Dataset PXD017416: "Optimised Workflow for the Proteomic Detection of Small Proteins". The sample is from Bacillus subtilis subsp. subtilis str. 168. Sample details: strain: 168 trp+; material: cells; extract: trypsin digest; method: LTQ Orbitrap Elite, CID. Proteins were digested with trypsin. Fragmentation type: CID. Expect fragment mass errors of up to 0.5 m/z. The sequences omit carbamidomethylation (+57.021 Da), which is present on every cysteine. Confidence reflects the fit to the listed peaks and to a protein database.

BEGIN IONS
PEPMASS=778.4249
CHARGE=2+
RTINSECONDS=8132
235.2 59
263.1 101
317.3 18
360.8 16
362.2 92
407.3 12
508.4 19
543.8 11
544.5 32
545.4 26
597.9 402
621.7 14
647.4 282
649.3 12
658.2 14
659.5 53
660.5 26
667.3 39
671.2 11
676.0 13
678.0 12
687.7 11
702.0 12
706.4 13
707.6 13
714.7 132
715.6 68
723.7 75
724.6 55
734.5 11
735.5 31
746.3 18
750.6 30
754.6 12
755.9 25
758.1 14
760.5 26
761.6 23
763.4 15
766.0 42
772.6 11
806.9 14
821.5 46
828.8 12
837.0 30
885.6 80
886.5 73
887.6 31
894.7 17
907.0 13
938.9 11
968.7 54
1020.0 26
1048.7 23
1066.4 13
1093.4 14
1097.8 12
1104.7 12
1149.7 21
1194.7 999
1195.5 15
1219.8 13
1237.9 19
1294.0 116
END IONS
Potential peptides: {"YVVPEFAEITFLK": "99%"}
Modified residues: none | Matched intensity: 63% | Cleavages seen: 7 of 12 | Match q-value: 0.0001 | Source protein: Phenolic acid decarboxylase PadC (padC, O07006) | Protein's organism: Bacillus subtilis | Precursor neutral mass: 1554.835 Da | Residues the ladder does not order: Y1-V2, P4-E5, E8-I9, F11-K13
Ion assignments: 750.6 y6 | 821.5 y7 | 968.7 y8 | 1194.7 y10 | 597.9 y10^2 | 1294.0 y11 | 647.4 y11^2 | 263.1 b2 | 362.2 b3 | 735.5 b6 | 1048.7 b9 | 1149.7 b10 | 235.2 a2